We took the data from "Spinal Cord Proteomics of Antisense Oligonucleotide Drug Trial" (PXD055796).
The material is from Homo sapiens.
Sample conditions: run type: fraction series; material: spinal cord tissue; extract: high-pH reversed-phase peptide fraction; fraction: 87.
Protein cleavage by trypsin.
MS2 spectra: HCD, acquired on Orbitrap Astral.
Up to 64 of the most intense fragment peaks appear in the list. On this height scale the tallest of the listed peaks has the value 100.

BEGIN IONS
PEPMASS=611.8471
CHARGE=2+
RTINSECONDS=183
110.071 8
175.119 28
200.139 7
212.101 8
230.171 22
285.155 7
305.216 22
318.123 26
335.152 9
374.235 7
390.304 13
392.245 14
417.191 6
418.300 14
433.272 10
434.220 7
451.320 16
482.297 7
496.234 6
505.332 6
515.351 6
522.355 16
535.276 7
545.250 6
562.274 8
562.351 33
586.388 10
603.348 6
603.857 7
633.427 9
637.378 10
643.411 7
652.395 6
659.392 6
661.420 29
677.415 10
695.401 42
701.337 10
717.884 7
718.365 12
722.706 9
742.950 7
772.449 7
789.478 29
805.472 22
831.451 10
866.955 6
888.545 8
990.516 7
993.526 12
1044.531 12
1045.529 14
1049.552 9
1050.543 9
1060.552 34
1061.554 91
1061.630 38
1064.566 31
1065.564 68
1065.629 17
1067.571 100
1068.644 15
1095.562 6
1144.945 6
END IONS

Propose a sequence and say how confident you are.
(+304.21)-SLGVQVC(+57.02)R
Estimated confidence: 99%

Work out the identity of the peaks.
y1	175.12
internal GVQ	285.16
cleaved tag	305.22
y2-NH3	318.12
y2	335.15
b1	392.25
y3-NH3	417.19
y3	434.22
b2	505.33
y4-NH3	545.25
y4	562.27
b3	562.35
a4	633.43
b4-H2O	643.41
b4	661.42
y6-NH3	701.34
y6	718.37
b5-NH3	772.45
b5	789.48
y7	831.45
b6	888.55

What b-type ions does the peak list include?
b1, b2, b3, b4, b5 and b6.